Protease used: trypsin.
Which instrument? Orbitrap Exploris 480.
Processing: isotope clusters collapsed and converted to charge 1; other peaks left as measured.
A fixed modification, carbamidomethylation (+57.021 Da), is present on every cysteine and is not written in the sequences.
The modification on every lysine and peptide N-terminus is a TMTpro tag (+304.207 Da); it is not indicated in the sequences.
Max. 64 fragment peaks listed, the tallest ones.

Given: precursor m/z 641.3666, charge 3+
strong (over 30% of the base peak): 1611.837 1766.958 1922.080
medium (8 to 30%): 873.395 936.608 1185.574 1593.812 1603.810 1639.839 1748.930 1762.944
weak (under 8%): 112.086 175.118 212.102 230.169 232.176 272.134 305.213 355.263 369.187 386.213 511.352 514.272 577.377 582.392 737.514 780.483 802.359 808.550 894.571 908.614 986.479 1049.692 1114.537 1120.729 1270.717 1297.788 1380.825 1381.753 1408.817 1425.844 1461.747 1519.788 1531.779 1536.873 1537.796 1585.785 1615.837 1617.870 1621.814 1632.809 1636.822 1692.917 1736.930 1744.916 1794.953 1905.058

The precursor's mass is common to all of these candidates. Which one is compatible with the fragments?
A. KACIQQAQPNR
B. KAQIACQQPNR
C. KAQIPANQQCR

KAQIACQQPNR, candidate B.

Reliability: very high, 99%
Identified fragments: y1+ at 175.118; y3+ at 386.213; y4+ at 514.272; y6+ at 802.359; y7+ at 873.395; y8+ at 986.479; y9+ at 1114.537; y10+ at 1185.574; b1+ at 737.514; b2+ at 808.550; b3+ at 936.608; b4+ at 1049.692; b5+ at 1120.729; b7+ at 1408.817; b8+ at 1536.873; y2-NH3+ at 272.134; y3-NH3+ at 369.187; a3+ at 908.614; a7+ at 1380.825; p+ at 1922.080; imm. R-NH3 at 112.086; intact tag at 305.213